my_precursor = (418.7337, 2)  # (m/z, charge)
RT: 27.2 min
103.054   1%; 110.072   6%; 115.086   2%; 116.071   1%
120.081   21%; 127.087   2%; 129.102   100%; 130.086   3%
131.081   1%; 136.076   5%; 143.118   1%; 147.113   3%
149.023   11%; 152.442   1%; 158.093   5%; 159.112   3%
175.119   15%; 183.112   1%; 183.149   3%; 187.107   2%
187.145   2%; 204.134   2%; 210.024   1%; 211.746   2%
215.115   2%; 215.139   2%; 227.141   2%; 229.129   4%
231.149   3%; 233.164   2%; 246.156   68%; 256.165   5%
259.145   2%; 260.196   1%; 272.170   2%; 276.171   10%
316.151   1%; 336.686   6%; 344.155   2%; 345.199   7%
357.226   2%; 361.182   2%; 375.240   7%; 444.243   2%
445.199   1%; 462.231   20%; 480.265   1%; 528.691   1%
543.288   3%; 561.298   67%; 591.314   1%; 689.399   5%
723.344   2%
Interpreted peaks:
- y1 +R, 175.119
- y4 +DAT, 462.231
- b2 +KF, 276.171
- b3 +V, 375.240
- b5 +DA, 561.298
- y1-NH3, 158.093
- y4-NH3, 445.199
- b2-NH3, 259.145
- b3-H2O, 357.226
- b5-H2O, 543.288
- F immonium, 120.081
Peptide call: KFVDATR [0.95]
PTMs: none
Calculated monoisotopic mass: 835.4552 Da
Precursor mass error: -2.8 ppm
Observed mass: 835.453 Da
Residues whose order the peaks leave open: K1-F2, D4-A5

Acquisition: Cleavage enzyme: trypsin.